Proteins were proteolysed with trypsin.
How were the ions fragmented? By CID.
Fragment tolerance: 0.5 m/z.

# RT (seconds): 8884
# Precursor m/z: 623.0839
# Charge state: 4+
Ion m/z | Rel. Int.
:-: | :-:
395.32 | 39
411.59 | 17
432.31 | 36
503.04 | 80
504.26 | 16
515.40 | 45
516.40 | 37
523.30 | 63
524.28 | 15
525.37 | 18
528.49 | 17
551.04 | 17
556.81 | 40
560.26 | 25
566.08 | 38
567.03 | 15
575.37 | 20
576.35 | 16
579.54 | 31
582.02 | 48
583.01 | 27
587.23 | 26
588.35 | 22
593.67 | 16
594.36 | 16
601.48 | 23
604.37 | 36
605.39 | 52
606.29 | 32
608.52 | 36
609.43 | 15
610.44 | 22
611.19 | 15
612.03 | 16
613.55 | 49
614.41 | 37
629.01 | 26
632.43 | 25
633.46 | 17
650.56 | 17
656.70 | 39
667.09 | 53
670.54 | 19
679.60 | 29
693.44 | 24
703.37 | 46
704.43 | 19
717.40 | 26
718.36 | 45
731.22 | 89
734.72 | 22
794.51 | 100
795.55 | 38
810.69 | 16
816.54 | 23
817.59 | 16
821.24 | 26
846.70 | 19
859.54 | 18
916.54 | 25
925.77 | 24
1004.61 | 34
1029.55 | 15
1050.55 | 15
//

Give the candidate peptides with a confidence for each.
ALDFGNLQGLQVTQPITAVQGYR, 99%

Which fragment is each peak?
y3+ (395.32), y4+ (523.30), y4+ iso1 (524.28), b11++ (579.54), y5-H2O+ (604.37), b12++ (629.01), y12++ (667.09), b13-H2O++ (670.54), b13++ (679.60), y6+ (693.44), y13++ (731.22), y7+ (794.51), y7+ iso1 (795.55), b8+ (859.54), b9+ (916.54), y9+ (1004.61), b10+ (1029.55)